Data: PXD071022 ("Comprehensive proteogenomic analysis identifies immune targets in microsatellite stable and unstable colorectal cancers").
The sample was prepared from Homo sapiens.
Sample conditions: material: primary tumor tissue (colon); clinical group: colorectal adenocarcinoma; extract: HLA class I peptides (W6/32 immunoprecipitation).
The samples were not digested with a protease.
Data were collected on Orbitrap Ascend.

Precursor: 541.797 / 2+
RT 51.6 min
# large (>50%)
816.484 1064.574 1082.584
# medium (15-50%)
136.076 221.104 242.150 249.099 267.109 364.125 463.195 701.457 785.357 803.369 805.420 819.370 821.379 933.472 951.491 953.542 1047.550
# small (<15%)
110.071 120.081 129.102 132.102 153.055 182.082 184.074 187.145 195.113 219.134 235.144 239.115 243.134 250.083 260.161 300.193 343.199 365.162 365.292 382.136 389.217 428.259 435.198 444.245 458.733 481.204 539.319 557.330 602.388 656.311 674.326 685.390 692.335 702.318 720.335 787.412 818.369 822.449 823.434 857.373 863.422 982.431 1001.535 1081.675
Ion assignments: y1 at 132.10, y2 at 260.16, y5 at 602.39, y6 at 701.46, y7 at 816.48, y8 at 953.54, b2 at 267.11, b3 at 382.14, b4 at 481.20, b7 at 823.43, b8 at 951.49, y2-H2O at 242.15, y2-NH3 at 243.13, b2-H2O at 249.10, b3-H2O at 364.13, b4-H2O at 463.20, b6-H2O at 692.34, b7-H2O at 805.42, b8-H2O at 933.47, a2 at 239.12, precursor at 1082.58, DVK internal at 343.20, DVKT internal at 444.25, imm H at 110.07
Call: EHDVKTLQL
Estimated confidence: firm
Runners-up: none found
Molecular formula: C47H79N13O16; Matched intensity: 52%; Cleavages seen: 6 of 8; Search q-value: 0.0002; Neutral mass: 1081.579 Da; Order not shown by the fragments: K5-L7